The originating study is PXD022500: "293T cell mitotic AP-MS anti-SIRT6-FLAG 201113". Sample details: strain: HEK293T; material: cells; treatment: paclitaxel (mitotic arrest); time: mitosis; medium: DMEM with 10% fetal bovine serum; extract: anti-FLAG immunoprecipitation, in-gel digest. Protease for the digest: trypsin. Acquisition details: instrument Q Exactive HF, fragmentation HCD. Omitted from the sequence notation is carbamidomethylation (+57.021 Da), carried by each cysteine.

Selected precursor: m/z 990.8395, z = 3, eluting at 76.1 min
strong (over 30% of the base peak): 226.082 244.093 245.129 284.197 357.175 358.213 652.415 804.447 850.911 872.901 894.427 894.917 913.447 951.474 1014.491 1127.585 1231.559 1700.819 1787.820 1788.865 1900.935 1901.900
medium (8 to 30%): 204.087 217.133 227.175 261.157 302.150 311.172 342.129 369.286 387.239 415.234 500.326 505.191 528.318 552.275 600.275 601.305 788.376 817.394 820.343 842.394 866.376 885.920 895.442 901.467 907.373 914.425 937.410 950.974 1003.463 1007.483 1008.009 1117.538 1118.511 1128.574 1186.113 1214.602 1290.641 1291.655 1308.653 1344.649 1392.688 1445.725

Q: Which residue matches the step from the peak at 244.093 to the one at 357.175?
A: Gap: 113.082 | Match: leucine or isoleucine (L/I) | Residue mass: 113.084

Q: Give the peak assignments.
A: 552.28: y4 | 817.39: y6 +HQ | 1003.46: y7 +W | 1117.54: y8 +N | 1231.56: y9 +N | 1344.65: y10 +L | 1700.82: y14 | 850.91: y14²⁺ | 1787.82: y15 +S | 894.43: y15²⁺ | 1900.94: y16 +I | 950.97: y16²⁺ | 1186.11: y20²⁺ | 1214.60: y21²⁺ +G | 244.09: b2 +EN | 357.18: b3 +I | 600.28: b5 +WG | 842.39: y14-NH3²⁺ | 885.92: y15-NH3²⁺ | 1128.57: y19-H2O²⁺ | 226.08: b2-H2O | 302.15: internal-GPF | 358.21: internal-PFL | 415.23: internal-GPFL | 951.47: y16²⁺ M+1

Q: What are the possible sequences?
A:
1. ENIWGPFLIISPASTLNNWHQEFTR (very high)

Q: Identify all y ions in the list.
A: y4, y6, y7, y8, y9, y10, y14, y15, y16, y20 and y21.

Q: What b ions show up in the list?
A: b2, b3 and b5.

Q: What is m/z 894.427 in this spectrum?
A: Peak at m/z 894.427, assigned y15²⁺: the last 15 residues (SPASTLNNWHQEFTR), charge 2+.

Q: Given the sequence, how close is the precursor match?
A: Theoretical m/z = 990.8348, thus error = +4.8 ppm.